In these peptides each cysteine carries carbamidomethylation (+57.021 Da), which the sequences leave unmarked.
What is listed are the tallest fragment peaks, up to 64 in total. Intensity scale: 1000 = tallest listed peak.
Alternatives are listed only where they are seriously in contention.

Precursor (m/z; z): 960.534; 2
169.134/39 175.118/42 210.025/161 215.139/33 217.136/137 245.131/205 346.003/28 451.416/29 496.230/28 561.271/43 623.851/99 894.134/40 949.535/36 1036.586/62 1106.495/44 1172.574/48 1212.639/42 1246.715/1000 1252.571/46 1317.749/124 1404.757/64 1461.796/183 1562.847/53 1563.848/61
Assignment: LMITGSAPLSTNVLTFVR
Confidence: near certain
Alternatives: none found
PTMs: none
Molecular formula: C86H146N22O25S
Protein: Long-chain-fatty-acid--CoA ligase (acs-13, V6CLI5)
Position in protein: 459-476
Protein's organism: Caenorhabditis elegans
Precursor neutral mass: 1919.053 Da
Annotated peaks: y1 at 175.12 | int. IT at 215.14 | a2 at 217.14 | b2 at 245.13 | y11^2+ at 623.85 | y8 at 949.54 | y9 at 1036.59 | y11 at 1246.72 | y12 at 1317.75 | y13 at 1404.76 | y14 at 1461.80 | y15 at 1562.85 | y15 isotope at 1563.85

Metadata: This sample is of Caenorhabditis elegans origin. The proteins were cleaved with trypsin. Measurements were performed with Q Exactive as the instrument.